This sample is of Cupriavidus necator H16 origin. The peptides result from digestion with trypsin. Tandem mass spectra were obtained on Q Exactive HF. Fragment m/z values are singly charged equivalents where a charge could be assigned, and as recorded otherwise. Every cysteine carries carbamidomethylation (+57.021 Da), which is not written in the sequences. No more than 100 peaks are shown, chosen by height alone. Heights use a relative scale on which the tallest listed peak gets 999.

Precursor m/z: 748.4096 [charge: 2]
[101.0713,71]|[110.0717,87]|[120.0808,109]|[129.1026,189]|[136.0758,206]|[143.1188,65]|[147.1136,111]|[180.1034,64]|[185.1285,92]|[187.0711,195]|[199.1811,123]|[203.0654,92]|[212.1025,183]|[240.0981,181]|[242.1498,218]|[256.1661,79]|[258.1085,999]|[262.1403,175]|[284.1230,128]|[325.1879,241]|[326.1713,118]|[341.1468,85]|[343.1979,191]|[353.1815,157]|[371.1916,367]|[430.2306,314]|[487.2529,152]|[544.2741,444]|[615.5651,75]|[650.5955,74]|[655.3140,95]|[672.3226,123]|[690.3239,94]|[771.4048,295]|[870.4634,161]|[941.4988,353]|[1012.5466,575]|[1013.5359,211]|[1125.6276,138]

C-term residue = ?
Lysine (K).

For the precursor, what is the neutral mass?
Result 1494.805 Da; calc: (m/z − 1.00728) × 2.

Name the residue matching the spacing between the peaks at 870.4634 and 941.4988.
The gap equals 71.0354 and corresponds to alanine (A), which has a residue mass of 71.0371.

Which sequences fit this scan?
* EGALIAAVVQGGPADK (confidence 99%)

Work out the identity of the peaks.
147.1136 (y1), 262.1403 (y2), 430.2306 (y4), 487.2529 (y5), 544.2741 (y6), 672.3226 (y7), 771.4048 (y8), 870.4634 (y9), 941.4988 (y10), 1012.5466 (y11), 1125.6276 (y12), 187.0711 (b2), 258.1085 (b3), 371.1916 (b4), 129.1026 (y1-H2O), 655.3140 (y7-NH3), 240.0981 (b3-H2O), 353.1815 (b4-H2O), 343.1979 (a4), 185.1285 (internal AL), 212.1025 (internal GGP), 242.1498 (internal GAL), 256.1661 (internal IAA), 284.1230 (internal PAD), 341.1468 (internal GPAD), 101.0713 (imm(Q))

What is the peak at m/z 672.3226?
The annotation at m/z 672.3226 is y7, which stands for the last 7 residues (QGGPADK), charge 1+.

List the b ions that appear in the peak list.
b2, b3 and b4.

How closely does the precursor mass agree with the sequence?
Using the theoretical m/z of 748.4094, one obtains an error of +0.3 ppm.